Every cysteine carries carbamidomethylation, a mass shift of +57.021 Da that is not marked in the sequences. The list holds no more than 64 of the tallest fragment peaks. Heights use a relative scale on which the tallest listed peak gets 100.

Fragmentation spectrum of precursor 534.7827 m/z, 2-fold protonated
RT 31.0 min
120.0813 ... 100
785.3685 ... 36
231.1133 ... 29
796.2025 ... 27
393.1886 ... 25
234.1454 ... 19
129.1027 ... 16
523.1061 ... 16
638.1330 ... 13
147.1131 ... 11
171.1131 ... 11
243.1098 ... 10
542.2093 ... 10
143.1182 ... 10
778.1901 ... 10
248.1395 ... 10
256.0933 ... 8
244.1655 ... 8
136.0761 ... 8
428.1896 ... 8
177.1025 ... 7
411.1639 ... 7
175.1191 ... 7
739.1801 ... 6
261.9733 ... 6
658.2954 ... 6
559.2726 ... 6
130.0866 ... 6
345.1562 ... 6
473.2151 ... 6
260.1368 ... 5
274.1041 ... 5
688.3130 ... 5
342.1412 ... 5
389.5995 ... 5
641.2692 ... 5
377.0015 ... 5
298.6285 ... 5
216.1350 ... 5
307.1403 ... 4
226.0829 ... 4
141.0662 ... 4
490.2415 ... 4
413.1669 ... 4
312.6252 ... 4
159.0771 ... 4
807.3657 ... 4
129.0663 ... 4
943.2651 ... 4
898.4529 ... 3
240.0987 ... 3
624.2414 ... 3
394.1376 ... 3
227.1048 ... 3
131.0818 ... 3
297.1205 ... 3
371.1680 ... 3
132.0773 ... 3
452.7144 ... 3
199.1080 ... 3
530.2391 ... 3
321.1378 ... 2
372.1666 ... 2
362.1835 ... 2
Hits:
1) GIIPEADEPK: 0.99
Modifications: none
Matched intensity: 26%
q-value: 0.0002
Observed mass: 1067.551 Da
What each peak is: y7+ (785.3685); y7++ (393.1886); y1-H2O+ (129.1027); y1+ (147.1131); b2+ (171.1131); internal PEADE (542.2093); a2+ (143.1182); y2+ (244.1655); y5+ (559.2726); y1-NH3+ (130.0866); y6+ (688.3130); internal PEAD (413.1669); y8+ (898.4529)

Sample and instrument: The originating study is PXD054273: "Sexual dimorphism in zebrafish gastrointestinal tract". The biological source of the sample is Danio rerio. Conditions of this sample: material: gastrointestinal tract. Peptides were produced with trypsin as the protease. Measured on Q Exactive HF (HCD).